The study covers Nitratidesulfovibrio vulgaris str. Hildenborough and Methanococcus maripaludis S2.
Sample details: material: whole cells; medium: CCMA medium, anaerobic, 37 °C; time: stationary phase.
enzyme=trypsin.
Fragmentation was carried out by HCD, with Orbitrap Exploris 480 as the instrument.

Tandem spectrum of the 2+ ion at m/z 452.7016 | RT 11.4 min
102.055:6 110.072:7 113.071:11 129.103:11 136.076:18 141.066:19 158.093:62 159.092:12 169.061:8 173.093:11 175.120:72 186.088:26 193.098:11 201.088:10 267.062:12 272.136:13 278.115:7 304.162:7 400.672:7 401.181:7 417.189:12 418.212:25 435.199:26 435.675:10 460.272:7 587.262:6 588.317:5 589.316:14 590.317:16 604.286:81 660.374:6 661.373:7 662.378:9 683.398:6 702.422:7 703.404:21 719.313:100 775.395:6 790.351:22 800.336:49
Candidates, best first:
1) NADWNER (0.99)
Chemical formula: C37H53N13O14 | Calculated mass: 903.3835 Da | Backbone bonds with an ion: 5 of 6 | Neutral mass: 903.389 Da | Order taken from the database: W4-N5
Explained peaks:
102.055 6 Imm-E
110.072 7 ?
113.071 11 ?
129.103 11 ?
136.076 18 ?
141.066 19 ?
158.093 62 a(2)
159.092 12 Imm-W
169.061 8 b(2)-NH3
173.093 11 ?
175.120 72 y(1)
186.088 26 b(2)
193.098 11 ?
201.088 10 ?
267.062 12 ?
272.136 13 ?
278.115 7 ?
304.162 7 y(2)
400.672 7 ?
401.181 7 y(3)-NH3
417.189 12 ?
418.212 25 ?
435.199 26 ?
435.675 10 ?
460.272 7 ?
587.262 6 y(4)-NH3
588.317 5 ?
589.316 14 ?
590.317 16 ?
604.286 81 y(4)
660.374 6 ?
661.373 7 ?
662.378 9 ?
683.398 6 ?
702.422 7 ?
703.404 21 ?
719.313 100 y(5)
775.395 6 ?
790.351 22 y(6)
800.336 49 ?